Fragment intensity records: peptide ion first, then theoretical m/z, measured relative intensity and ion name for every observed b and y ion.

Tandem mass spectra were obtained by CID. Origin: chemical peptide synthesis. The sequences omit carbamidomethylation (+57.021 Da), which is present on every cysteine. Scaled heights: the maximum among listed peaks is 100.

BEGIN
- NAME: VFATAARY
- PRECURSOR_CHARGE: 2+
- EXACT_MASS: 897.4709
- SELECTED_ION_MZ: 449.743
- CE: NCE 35
Product m/z;rel_int;label
652.341;100;y6
247.144;48;b2
581.304;32;y5
318.181;18;b3
409.219;18;y3
480.257;17;y4
490.266;10;b5
717.404;9;b7
419.229;8;b4
359.206;7;b7²⁺
182.081;5;y1
799.410;4;y7
338.182;3;y2
291.156;2;y5²⁺
400.208;2;y7²⁺
561.303;2;b6
326.674;1;y6²⁺
END

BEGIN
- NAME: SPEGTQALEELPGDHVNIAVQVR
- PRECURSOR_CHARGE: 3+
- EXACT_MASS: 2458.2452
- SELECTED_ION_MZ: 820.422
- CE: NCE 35
Product m/z;rel_int;label
652.857;100;y12²⁺
894.984;49;y16²⁺
930.502;44;y17²⁺
1073.566;38;y20²⁺
709.399;37;y13²⁺
838.442;26;y15²⁺
799.478;24;y7
773.920;19;y14²⁺
1304.707;19;y12
994.532;18;y18²⁺
1138.088;14;y21²⁺
1045.055;13;y19²⁺
572.352;11;y5
1155.553;11;b11
898.547;9;y8
1042.469;8;b10
784.384;6;b8
1035.606;6;y9
518.307;5;y9²⁺
781.360;5;b15²⁺
402.246;4;y3
501.314;4;y4
600.262;4;b6
671.299;4;b7
685.436;4;y6
913.426;4;b9
830.894;3;b16²⁺
314.135;2;b3
472.204;2;b5
604.331;2;y11²⁺
887.916;2;b17²⁺
944.458;2;b18²⁺
979.976;2;b19²⁺
1207.654;2;y11
1417.791;2;y13
1424.654;2;b14
575.820;1;y10²⁺
1093.540;1;b21²⁺
1143.074;1;b22²⁺
END

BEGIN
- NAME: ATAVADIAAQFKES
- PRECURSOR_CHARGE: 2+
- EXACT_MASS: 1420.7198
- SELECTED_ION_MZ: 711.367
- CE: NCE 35
Product m/z;rel_int;label
658.846;100;b13²⁺
1059.547;41;b11
1187.642;33;b12
510.256;24;y4
912.479;23;b10
780.389;20;y7
642.346;19;b7
784.420;17;b9
363.187;16;y3
1079.537;16;y10
594.325;13;b12²⁺
638.314;13;y5
1008.500;13;y9
343.198;6;b4
414.235;6;b5
529.262;6;b6
675.849;6;y13²⁺
893.473;6;y8
235.092;5;y2
625.325;5;y12²⁺
1178.605;3;y11
1249.642;2;y12
589.806;1;y11²⁺
1316.684;1;b13
END

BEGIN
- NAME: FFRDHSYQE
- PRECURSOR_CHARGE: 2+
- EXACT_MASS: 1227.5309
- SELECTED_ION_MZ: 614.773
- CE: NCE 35
Product m/z;rel_int;label
541.246;100;b8²⁺
953.426;43;b7
703.331;29;b5
477.217;16;b7²⁺
790.363;16;b6
566.272;11;b4
526.214;10;y4
276.119;9;y2
451.245;8;b3
439.182;6;y3
778.300;5;y6
663.273;3;y5
934.401;3;y7
283.640;2;b4²⁺
395.685;2;b6²⁺
389.654;1;y6²⁺
END

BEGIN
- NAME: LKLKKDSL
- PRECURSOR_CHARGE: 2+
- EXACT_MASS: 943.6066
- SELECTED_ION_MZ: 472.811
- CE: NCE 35
Product m/z;rel_int;label
703.435;100;y6
416.269;89;y7²⁺
407.263;27;b7²⁺
590.351;26;y5
242.186;23;b2
462.256;14;y4
355.270;10;b3
726.487;9;b6
831.530;9;y7
611.460;8;b5
219.134;7;y2
363.747;6;b6²⁺
483.365;5;b4
813.519;5;b7
334.161;3;y3
352.221;2;y6²⁺
END

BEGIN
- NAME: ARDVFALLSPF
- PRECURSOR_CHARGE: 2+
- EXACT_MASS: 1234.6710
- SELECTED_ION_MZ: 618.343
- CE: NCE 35
Product m/z;rel_int;label
973.547;100;b9
886.515;70;b8
263.139;58;y2
350.171;41;y3
773.430;19;b7
487.277;8;b9²⁺
660.346;8;b6
463.255;6;y4
576.339;6;y5
589.309;5;b5
535.803;3;b10²⁺
647.376;3;y6
443.761;2;b8²⁺
442.241;1;b4
582.824;1;y10²⁺
END

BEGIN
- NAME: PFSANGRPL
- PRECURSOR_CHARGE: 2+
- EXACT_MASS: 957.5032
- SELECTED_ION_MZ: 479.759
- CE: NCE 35
Product m/z;rel_int;label
714.389;100;y7
414.212;35;b8²⁺
245.128;29;b2
556.320;20;y5
627.357;18;y6
442.277;15;y4
332.160;12;b3
229.155;11;y2
385.256;11;y3
861.458;11;y8
730.363;8;b7
827.416;8;b8
403.198;6;b4
431.233;5;y8²⁺
314.182;4;y6²⁺
365.685;4;b7²⁺
517.241;4;b5
357.698;2;y7²⁺
END

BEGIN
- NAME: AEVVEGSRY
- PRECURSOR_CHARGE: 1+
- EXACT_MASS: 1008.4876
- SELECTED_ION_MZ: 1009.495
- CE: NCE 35
Product m/z;rel_int;label
809.415;100;y7
482.236;44;y4
828.421;35;b8
528.266;3;b5
611.278;3;y5
710.347;3;y6
938.458;3;y8
300.155;2;b3
672.320;2;b7
338.182;1;y2
399.224;1;b4
425.214;1;y3
END